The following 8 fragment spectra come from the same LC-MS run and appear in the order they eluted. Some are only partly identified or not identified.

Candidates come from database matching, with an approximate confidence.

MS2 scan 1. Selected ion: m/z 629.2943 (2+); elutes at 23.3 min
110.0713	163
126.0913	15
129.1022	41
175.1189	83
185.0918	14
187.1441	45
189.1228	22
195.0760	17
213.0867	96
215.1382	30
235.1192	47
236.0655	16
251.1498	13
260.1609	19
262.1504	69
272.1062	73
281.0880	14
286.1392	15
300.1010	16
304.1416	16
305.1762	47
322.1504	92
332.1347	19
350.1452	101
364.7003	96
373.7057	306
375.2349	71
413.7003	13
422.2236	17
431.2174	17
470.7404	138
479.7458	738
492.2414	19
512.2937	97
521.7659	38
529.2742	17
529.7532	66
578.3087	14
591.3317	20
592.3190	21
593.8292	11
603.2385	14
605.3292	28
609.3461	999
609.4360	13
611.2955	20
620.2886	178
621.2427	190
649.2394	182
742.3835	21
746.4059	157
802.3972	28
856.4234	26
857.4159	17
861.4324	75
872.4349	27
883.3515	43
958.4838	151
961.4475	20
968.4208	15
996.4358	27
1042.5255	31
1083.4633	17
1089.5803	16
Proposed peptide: C[+39.9949]GVPDHPHLSR (leaning)
Assignments:
m/z 110.0713: imm. H
m/z 175.1189: y1
m/z 185.0918: internal PD-CO
m/z 213.0867: internal PD
m/z 235.1192: internal HP
m/z 251.1498: internal HL
m/z 262.1504: y2
m/z 272.1062: a3
m/z 300.1010: b3
m/z 305.1762: y5^2
m/z 350.1452: internal PDH
m/z 364.7003: y6-H2O^2
m/z 373.7057: y6^2
m/z 375.2349: y3
m/z 431.2174: y7^2
m/z 470.7404: y8-H2O^2
m/z 479.7458: y8^2
m/z 512.2937: y4
m/z 591.3317: y5-H2O
m/z 592.3190: y5-NH3
m/z 609.3461: y5
m/z 620.2886: prec-H2O^2
m/z 621.2427: a6
m/z 649.2394: b6
m/z 746.4059: y6
m/z 861.4324: y7
m/z 883.3515: b8
m/z 958.4838: y8
m/z 996.4358: b9
m/z 1083.4633: b10

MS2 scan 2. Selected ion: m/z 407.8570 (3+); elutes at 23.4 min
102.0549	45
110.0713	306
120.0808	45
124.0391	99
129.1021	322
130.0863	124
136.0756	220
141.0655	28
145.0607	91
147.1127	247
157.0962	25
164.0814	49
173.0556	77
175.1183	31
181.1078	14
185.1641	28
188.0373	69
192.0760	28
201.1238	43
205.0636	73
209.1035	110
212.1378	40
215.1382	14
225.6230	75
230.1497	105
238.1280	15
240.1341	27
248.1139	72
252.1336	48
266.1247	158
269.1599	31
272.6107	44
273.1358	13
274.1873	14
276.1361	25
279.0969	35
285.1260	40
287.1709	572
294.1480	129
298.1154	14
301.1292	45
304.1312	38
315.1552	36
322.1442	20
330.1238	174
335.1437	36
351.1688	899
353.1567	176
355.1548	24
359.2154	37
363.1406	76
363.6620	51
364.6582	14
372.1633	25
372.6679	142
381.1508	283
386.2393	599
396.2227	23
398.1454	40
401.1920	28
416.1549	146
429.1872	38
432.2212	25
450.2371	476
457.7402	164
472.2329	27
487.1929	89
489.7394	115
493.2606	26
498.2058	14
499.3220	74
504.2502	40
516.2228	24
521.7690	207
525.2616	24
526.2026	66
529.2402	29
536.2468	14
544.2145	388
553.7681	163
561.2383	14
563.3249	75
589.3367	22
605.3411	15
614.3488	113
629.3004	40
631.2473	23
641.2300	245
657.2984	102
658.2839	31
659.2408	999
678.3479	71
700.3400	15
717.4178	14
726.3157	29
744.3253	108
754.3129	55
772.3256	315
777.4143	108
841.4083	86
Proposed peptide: N[+0.9840]GAHYDIVGM[+15.9949]K (confident)
Assignments:
m/z 110.0713: imm. H
m/z 129.1021: y1-H2O
m/z 130.0863: y1-NH3
m/z 136.0756: imm. Y
m/z 145.0607: a2
m/z 147.1127: y1
m/z 157.0962: internal VG
m/z 173.0556: b2
m/z 181.1078: internal AH-CO
m/z 205.0636: internal GM[+15.9949]
m/z 209.1035: internal AH
m/z 225.6230: y4^2
m/z 230.1497: y2-CH4SO
m/z 266.1247: internal GAH
m/z 272.6107: b5^2
m/z 273.1358: internal HY-CO
m/z 276.1361: y2-H2O
m/z 279.0969: internal YD
m/z 287.1709: y3-CH4SO
m/z 294.1480: y2
m/z 301.1292: internal HY
m/z 304.1312: internal VGM[+15.9949]
m/z 330.1238: b6^2
m/z 351.1688: y3
m/z 353.1567: a4
m/z 363.1406: b4-H2O
m/z 372.1633: internal AHY
m/z 381.1508: b4
m/z 386.2393: y4-CH4SO
m/z 416.1549: internal HYD
m/z 429.1872: internal GAHY
m/z 432.2212: y4-H2O
m/z 450.2371: y4
m/z 457.7402: y8-CH4SO^2
m/z 487.1929: internal AHYD
m/z 489.7394: y8^2
m/z 493.2606: y9-CH4SO^2
m/z 499.3220: y5-CH4SO
m/z 516.2228: a5
m/z 521.7690: y10-CH4SO^2
m/z 525.2616: y9^2
m/z 526.2026: b5-H2O
m/z 529.2402: internal HYDI
m/z 544.2145: b5
m/z 553.7681: y10^2
m/z 563.3249: y5
m/z 614.3488: y6-CH4SO
m/z 631.2473: a6
m/z 641.2300: b6-H2O
m/z 659.2408: b6
m/z 678.3479: y6
m/z 744.3253: a7
m/z 754.3129: b7-H2O
m/z 772.3256: b7
m/z 777.4143: y7-CH4SO
m/z 841.4083: y7

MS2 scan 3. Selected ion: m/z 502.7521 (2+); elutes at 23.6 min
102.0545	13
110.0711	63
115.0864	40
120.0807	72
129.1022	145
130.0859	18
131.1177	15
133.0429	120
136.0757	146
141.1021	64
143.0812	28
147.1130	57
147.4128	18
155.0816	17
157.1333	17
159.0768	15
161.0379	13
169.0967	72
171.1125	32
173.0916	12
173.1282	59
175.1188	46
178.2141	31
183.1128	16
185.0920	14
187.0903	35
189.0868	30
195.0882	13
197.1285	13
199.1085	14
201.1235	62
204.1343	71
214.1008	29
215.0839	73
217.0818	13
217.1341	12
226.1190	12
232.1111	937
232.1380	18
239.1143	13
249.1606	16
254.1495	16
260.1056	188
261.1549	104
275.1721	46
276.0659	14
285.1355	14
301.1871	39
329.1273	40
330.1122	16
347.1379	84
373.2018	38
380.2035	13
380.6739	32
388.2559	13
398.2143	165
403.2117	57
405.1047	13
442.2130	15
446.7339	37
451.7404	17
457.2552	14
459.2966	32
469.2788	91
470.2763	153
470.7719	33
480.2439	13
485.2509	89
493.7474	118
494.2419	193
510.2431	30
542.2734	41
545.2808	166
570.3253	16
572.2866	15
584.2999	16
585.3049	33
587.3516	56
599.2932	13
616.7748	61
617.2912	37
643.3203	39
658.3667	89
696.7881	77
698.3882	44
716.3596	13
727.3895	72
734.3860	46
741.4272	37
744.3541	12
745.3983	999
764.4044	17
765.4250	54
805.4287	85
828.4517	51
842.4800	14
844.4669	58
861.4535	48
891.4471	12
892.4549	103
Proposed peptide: C[+57.0215]VSLFHGGK (confident)
Assignments:
m/z 110.0711: imm. H
m/z 120.0807: imm. F
m/z 129.1022: y1-H2O
m/z 130.0859: y1-NH3
m/z 133.0429: a1
m/z 147.1130: y1
m/z 173.1282: internal SL-CO
m/z 183.1128: internal SL-H2O
m/z 195.0882: internal HG
m/z 201.1235: internal SL
m/z 204.1343: y2
m/z 232.1111: a2
m/z 260.1056: b2
m/z 261.1549: y3
m/z 285.1355: internal FH
m/z 329.1273: b3-H2O
m/z 347.1379: b3
m/z 373.2018: y7^2
m/z 380.2035: y4-H2O
m/z 398.2143: y4
m/z 442.2130: b4-H2O
m/z 485.2509: internal SLFH
m/z 493.7474: prec-H2O^2
m/z 494.2419: prec-NH3^2
m/z 545.2808: y5
m/z 658.3667: y6
m/z 716.3596: a6
m/z 727.3895: y7-H2O
m/z 744.3541: b6
m/z 745.3983: y7
m/z 844.4669: y8

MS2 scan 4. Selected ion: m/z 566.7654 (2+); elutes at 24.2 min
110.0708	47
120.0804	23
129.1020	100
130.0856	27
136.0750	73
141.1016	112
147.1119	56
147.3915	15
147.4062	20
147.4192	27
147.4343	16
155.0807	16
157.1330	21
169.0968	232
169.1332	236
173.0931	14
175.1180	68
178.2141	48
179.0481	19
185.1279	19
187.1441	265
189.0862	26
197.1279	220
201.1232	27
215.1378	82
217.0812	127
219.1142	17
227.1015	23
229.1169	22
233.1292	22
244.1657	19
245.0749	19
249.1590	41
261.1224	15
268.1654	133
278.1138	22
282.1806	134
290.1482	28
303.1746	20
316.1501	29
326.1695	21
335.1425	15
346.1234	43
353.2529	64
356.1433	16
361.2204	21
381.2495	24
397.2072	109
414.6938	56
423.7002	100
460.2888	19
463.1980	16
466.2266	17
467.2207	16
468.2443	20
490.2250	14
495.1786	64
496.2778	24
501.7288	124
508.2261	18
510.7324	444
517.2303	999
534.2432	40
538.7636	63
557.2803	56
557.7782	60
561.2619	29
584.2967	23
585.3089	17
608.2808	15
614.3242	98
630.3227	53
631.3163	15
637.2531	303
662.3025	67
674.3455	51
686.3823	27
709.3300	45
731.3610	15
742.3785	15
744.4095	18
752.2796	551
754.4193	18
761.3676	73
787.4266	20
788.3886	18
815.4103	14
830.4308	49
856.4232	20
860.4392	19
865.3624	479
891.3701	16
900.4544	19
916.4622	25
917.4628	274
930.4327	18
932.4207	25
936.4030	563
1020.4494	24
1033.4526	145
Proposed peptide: VPALDAAC[+57.0215]C[+57.0215]R (confident)
Assignments:
m/z 141.1016: internal PA-CO
m/z 157.1330: internal AL-CO
m/z 169.0968: internal PA
m/z 169.1332: a2
m/z 175.1180: y1
m/z 185.1279: internal AL
m/z 197.1279: b2
m/z 201.1232: internal LD-CO
m/z 229.1169: internal LD
m/z 268.1654: b3
m/z 282.1806: internal PAL
m/z 353.2529: a4
m/z 381.2495: b4
m/z 397.2072: internal PALD
m/z 468.2443: internal PALDA
m/z 495.1786: y3
m/z 496.2778: b5
m/z 508.2261: y9-H2O^2
m/z 517.2303: y9^2
m/z 637.2531: y5
m/z 752.2796: y6
m/z 865.3624: y7
m/z 936.4030: y8
m/z 1033.4526: y9

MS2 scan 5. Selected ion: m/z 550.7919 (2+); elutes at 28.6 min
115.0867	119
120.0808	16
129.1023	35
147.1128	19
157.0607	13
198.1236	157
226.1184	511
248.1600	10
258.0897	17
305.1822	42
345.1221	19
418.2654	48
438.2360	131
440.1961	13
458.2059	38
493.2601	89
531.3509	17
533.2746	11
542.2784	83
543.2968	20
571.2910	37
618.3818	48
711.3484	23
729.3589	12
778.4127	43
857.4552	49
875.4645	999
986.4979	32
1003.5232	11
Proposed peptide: PQPC[+57.0215]SLLGTK (confident)
Assignments:
m/z 129.1023: y1-H2O
m/z 147.1128: y1
m/z 198.1236: a2
m/z 226.1184: b2
m/z 248.1600: y2
m/z 258.0897: internal PC[+57.0215]
m/z 305.1822: y3
m/z 345.1221: internal PC[+57.0215]S
m/z 418.2654: y4
m/z 438.2360: y8^2
m/z 458.2059: internal PC[+57.0215]SL
m/z 493.2601: y9-H2O^2
m/z 531.3509: y5
m/z 542.2784: prec-NH3^2
m/z 571.2910: internal PC[+57.0215]SLL
m/z 618.3818: y6
m/z 778.4127: y7
m/z 857.4552: y8-H2O
m/z 875.4645: y8
m/z 986.4979: y9-NH3
m/z 1003.5232: y9

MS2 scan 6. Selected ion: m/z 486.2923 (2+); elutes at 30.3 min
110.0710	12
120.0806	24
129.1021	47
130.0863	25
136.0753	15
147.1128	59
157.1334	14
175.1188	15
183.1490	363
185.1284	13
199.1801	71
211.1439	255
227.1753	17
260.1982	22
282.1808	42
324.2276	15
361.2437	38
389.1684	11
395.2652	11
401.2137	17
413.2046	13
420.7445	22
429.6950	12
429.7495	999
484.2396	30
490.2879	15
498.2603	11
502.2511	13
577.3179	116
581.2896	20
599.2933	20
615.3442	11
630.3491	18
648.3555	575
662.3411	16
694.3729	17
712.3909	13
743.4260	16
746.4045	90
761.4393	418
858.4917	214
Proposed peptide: LPIASETLK (confident)
Assignments:
m/z 129.1021: y1-H2O
m/z 130.0863: y1-NH3
m/z 147.1128: y1
m/z 157.1334: internal IA-CO
m/z 183.1490: a2
m/z 185.1284: internal IA
m/z 211.1439: b2
m/z 260.1982: y2
m/z 282.1808: internal PIA
m/z 324.2276: b3
m/z 361.2437: y3
m/z 389.1684: internal ASET
m/z 395.2652: b4
m/z 420.7445: y8-H2O^2
m/z 429.7495: y8^2
m/z 490.2879: y4
m/z 498.2603: internal PIASE
m/z 577.3179: y5
m/z 630.3491: y6-H2O
m/z 648.3555: y6
m/z 694.3729: b7-H2O
m/z 712.3909: b7
m/z 743.4260: y7-H2O
m/z 761.4393: y7
m/z 858.4917: y8

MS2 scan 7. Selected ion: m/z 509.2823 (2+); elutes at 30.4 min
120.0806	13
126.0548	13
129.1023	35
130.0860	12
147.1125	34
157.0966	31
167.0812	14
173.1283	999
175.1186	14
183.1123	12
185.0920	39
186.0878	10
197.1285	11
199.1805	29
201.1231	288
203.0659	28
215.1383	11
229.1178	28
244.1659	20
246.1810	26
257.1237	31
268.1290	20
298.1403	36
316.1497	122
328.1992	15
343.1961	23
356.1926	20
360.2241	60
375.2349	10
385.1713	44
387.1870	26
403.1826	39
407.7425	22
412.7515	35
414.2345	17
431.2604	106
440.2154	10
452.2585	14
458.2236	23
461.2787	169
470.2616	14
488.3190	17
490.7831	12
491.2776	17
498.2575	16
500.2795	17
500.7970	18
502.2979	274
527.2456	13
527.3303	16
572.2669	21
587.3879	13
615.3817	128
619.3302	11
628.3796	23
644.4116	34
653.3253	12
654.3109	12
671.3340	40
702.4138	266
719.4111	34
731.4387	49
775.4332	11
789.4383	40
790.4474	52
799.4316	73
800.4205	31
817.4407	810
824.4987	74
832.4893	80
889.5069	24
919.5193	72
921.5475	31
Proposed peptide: SLDSLAANVK (confident)
Assignments:
m/z 129.1023: y1-H2O
m/z 130.0860: y1-NH3
m/z 147.1125: y1
m/z 173.1283: a2
m/z 183.1123: b2-H2O
m/z 186.0878: internal AN
m/z 201.1231: b2
m/z 203.0659: internal DS
m/z 229.1178: internal LD
m/z 246.1810: y2
m/z 257.1237: internal AAN
m/z 298.1403: b3-H2O
m/z 316.1497: b3
m/z 343.1961: y3-NH3
m/z 356.1926: internal AANV
m/z 360.2241: y3
m/z 385.1713: b4-H2O
m/z 387.1870: internal DSLA
m/z 403.1826: b4
m/z 414.2345: y4-NH3
m/z 431.2604: y4
m/z 498.2575: b5-H2O
m/z 500.2795: prec-H2O^2
m/z 502.2979: y5
m/z 615.3817: y6
m/z 702.4138: y7
m/z 799.4316: y8-H2O
m/z 800.4205: y8-NH3
m/z 817.4407: y8

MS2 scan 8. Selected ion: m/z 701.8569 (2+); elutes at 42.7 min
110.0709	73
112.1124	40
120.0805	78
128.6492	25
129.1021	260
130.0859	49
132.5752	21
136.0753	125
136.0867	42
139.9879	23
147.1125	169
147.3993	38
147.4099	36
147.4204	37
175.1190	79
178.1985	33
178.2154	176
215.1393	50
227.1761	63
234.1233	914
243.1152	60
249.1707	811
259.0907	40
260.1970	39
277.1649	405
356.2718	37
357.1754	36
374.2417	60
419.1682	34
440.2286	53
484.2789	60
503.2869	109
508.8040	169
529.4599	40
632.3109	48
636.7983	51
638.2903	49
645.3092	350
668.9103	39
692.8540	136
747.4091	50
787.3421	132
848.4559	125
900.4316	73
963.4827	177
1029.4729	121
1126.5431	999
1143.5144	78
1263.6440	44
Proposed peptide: [+26.0157]-IHYDTMIENLK (fairly confident)
Assignments:
m/z 110.0709: imm. H
m/z 112.1124: a1
m/z 129.1021: y1-H2O
m/z 130.0859: y1-NH3
m/z 136.0753: imm. Y
m/z 147.1125: y1
m/z 249.1707: a2
m/z 260.1970: y2
m/z 277.1649: b2
m/z 357.1754: internal IEN
m/z 374.2417: y3
m/z 440.2286: b3
m/z 503.2869: y4
m/z 632.3109: y10^2
m/z 638.2903: b5-H2O
m/z 692.8540: prec-H2O^2
m/z 747.4091: y6
m/z 787.3421: b6
m/z 848.4559: y7
m/z 900.4316: b7
m/z 963.4827: y8
m/z 1029.4729: b8
m/z 1126.5431: y9
m/z 1143.5144: b9

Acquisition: Recorded for this sample: run type: standard; material: synthetic tryptic peptide pool. Mass spectrometer Orbitrap Fusion ETD, fragmentation HCD. Origin: chemical peptide synthesis.